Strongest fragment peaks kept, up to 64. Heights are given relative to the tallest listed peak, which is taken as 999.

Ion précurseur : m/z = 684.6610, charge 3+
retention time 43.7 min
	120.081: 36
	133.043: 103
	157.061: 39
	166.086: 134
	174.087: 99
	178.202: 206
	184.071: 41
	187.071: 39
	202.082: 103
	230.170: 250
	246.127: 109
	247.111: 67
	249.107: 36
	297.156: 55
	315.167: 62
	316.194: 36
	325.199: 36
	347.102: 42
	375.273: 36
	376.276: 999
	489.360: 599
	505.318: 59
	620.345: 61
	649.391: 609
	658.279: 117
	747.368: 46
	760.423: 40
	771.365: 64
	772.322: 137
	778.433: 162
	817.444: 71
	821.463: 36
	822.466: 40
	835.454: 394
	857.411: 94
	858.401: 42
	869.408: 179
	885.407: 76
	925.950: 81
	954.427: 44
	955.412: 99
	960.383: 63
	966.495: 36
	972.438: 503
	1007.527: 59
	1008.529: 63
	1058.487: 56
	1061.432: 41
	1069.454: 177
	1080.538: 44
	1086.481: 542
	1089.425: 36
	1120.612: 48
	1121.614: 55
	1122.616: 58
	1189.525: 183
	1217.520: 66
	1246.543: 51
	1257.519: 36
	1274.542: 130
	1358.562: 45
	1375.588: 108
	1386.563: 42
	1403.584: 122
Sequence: NSLGVRDDDNMGEC[Carbamidomethyl]LK[TMT6plex]
Match confidence: 0.99
Modifications: carbamidomethylation on C14 and a TMT 6/10/11-plex tag on K16 | Chemical formula: C79[13C]4H139N24[15N]O31S2 | Error: -0.2 ppm | Share of listed intensity explained: 77% | Cleavages seen: 10 of 15
Peak annotations: 133.043 immonium C(cam), 174.087 a2, 184.071 b2-H2O, 187.071 internal GE, 202.082 b2, 230.170 tag ion, 297.156 b3-H2O, 315.167 b3, 325.199 y3++, 347.102 internal GEC[Carbamidomethyl], 376.276 y1, 489.360 y2, 649.391 y3, 760.423 y4-H2O, 778.433 y4, 817.444 y5-H2O, 835.454 y5, 857.411 b8, 869.408 y13++, 925.950 y14++, 954.427 b9-H2O, 955.412 b9-NH3, 966.495 y6, 972.438 b9, 1058.487 a10, 1069.454 b10-NH3, 1080.538 y7, 1086.481 b10, 1189.525 a11, 1217.520 b11, 1246.543 a12, 1257.519 b12-NH3, 1274.542 b12, 1375.588 a13, 1386.563 b13-NH3, 1403.584 b13

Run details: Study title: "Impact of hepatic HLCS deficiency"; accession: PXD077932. Taxonomy: Mus musculus. The sample: run type: fraction series; material: liver; genotype: Hlcs floxed; time: 24 h fasted; tmt mix: eGFP-injected control and iCre-injected Hlcs liver knockout; fraction: 5. The digesting enzyme was trypsin. The instrument was Orbitrap Fusion Lumos, and the fragmentation method was HCD.